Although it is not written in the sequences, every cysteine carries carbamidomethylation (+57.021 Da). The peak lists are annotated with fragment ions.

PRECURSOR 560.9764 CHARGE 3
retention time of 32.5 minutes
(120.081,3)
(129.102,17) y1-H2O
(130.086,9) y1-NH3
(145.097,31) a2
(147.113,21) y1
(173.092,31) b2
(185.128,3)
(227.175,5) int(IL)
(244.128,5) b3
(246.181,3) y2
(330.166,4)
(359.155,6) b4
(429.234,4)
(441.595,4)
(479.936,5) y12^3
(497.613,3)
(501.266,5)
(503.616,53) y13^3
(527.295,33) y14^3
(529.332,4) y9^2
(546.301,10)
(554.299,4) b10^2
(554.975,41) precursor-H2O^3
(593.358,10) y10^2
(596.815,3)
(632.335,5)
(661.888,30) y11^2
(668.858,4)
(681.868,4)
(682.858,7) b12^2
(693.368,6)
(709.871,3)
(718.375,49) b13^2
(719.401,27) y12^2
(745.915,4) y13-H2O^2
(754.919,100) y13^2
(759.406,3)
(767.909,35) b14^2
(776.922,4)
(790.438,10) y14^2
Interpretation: TAADHQTILRAWAVK
ID confidence: high, 99%
Elemental formula: C75H121N23O21 | Calculated mass: 1679.9107 Da | Mass error: -2.0 ppm | Matched intensity: 89% | Precursor neutral mass: 1679.907 Da | Residues the ladder does not order: T7-R10, A11-W12

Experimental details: The sample: run type: standard. These are HCD spectra. The sample consists of synthetic peptides.